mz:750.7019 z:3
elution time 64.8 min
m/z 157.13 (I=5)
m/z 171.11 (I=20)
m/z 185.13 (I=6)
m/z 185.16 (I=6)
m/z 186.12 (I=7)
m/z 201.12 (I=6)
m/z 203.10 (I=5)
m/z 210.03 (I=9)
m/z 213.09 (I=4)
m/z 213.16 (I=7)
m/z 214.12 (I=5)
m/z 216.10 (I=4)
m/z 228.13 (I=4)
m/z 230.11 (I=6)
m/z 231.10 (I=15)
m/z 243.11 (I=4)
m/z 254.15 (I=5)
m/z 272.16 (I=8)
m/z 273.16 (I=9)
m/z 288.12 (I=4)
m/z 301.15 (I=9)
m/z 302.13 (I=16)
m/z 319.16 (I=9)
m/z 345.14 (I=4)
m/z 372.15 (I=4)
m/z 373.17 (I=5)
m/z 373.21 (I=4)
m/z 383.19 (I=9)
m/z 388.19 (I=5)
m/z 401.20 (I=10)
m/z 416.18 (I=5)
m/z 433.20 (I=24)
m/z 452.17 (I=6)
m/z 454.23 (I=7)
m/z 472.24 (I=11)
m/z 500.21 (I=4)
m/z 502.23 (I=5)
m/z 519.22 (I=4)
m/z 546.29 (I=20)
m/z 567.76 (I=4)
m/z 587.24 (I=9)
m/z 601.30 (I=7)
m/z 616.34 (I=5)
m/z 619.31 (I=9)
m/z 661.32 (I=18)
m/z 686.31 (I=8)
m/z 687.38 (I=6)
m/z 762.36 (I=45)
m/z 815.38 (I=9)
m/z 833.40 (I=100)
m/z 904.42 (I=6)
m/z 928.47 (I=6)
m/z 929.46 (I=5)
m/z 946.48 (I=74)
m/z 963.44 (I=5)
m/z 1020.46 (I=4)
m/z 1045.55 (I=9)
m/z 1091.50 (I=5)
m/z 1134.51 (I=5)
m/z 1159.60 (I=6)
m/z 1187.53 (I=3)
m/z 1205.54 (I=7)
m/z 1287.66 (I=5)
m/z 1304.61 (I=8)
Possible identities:
1. AVTEAFSQEGANVIATDINGDK (firm)
Modified residues: none; Formula: C95H152N26O37; Theoretical neutral mass: 2249.0812 Da; Precursor mass error: +1.2 ppm; Intensity explained: 85%; Cleavages seen: 16 of 21; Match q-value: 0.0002; Source protein: Dehydrogenase/reductase SDR family member 6 (PLOB_00009795, A0ABN8NG99); Protein positions: 23-44; Precursor neutral mass: 2249.084 Da
What each peak is: 157.13 [internal-IA-CO], 171.11 [b2], 185.13 [internal-IA], 185.16 [internal-VI-CO], 186.12 [internal-NV-CO], 201.12 [internal-VT], 203.10 [internal-TE-CO], 213.09 [internal-TE-H2O], 213.16 [internal-VI], 214.12 [internal-NV], 216.10 [internal-SQ], 228.13 [internal-IN], 231.10 [internal-TE], 243.11 [internal-GAN], 254.15 [b3-H2O], 272.16 [b3], 288.12 [internal-ATD], 302.13 [y3-NH3], 319.16 [y3], 345.14 [internal-SQE], 372.15 [internal-EGAN], 373.17 [y7-NH3(2+)], 373.21 [a4], 383.19 [b4-H2O], 401.20 [b4], 416.18 [y4-NH3], 433.20 [y4], 454.23 [b5-H2O], 472.24 [b5], 546.29 [y5], 601.30 [b6-H2O], 619.31 [b6], 661.32 [y6], 762.36 [y7], 815.38 [y8-H2O], 833.40 [y8], 928.47 [y9-H2O], 929.46 [y9-NH3], 946.48 [y9], 963.44 [b9], 1020.46 [b10], 1045.55 [y10], 1091.50 [b11], 1159.60 [y11], 1187.53 [b12-H2O], 1205.54 [b12], 1287.66 [y13], 1304.61 [b13]

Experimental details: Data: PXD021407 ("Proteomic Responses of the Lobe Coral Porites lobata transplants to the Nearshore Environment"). The sample was sourced from Porites lobata. Recorded for this sample: material: coral fragment; extract: host S9 post-mitochondrial protein fraction, tryptic digest. Enzyme used for proteolysis: trypsin. MS instrument: Q Exactive | fragmentation: HCD.